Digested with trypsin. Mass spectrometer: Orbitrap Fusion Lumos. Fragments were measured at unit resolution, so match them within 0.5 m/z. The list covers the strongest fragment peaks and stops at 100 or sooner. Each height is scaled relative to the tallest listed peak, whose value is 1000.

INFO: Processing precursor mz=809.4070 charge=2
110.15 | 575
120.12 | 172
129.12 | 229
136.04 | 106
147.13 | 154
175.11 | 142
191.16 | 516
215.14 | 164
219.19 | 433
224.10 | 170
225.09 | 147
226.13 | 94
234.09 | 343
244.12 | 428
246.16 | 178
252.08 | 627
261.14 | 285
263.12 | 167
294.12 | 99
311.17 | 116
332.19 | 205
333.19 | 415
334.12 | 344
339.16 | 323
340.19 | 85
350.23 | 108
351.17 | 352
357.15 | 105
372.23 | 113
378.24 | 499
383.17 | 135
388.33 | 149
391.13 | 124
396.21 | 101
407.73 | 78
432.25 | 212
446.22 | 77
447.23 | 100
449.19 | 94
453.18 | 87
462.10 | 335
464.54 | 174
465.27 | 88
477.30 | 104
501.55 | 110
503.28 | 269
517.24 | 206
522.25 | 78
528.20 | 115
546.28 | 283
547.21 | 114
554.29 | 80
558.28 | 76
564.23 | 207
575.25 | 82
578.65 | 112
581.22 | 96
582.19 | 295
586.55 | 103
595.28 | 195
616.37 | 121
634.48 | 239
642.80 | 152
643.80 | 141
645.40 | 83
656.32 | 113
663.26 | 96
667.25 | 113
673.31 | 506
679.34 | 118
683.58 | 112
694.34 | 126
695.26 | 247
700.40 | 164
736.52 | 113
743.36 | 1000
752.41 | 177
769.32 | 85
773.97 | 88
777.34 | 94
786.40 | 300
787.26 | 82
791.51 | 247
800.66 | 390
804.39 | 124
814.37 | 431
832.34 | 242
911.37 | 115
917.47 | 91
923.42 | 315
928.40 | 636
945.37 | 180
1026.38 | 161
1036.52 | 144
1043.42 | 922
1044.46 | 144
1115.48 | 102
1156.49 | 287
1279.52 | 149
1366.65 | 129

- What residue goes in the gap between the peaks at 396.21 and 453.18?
  The gap is 56.97, which matches glycine (G), residue mass 57.02.

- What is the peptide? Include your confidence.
  GGHSGGEIHLGLGNANK
ID confidence: firm
Alternatives: none in contention

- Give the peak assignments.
  y1 (147.13), y2 (261.14), y3 (332.19), y4 (446.22), y5 (503.28), y6 (616.37), y7 (673.31), y8 (786.40), y9 (923.42), y9++ (462.10), y10 (1036.52), y13 (1279.52), y14 (1366.65), y15++ (752.41), b3 (252.08), b4 (339.16), b5 (396.21), b6 (453.18), b7 (582.19), b8 (695.26), b9 (832.34), b10 (945.37), b12 (1115.48), b12++ (558.28), y1-H2O (129.12), y2-NH3 (244.12), y7-NH3 (656.32), b3-H2O (234.09), b7-H2O (564.23), b9-H2O (814.37), b9-H2O++ (407.73), a3 (224.10), a4 (311.17), a7 (554.29), a9 (804.39), a10 (917.47), prec-H2O++ (800.66), imm H (110.15), y8 isotope (787.26)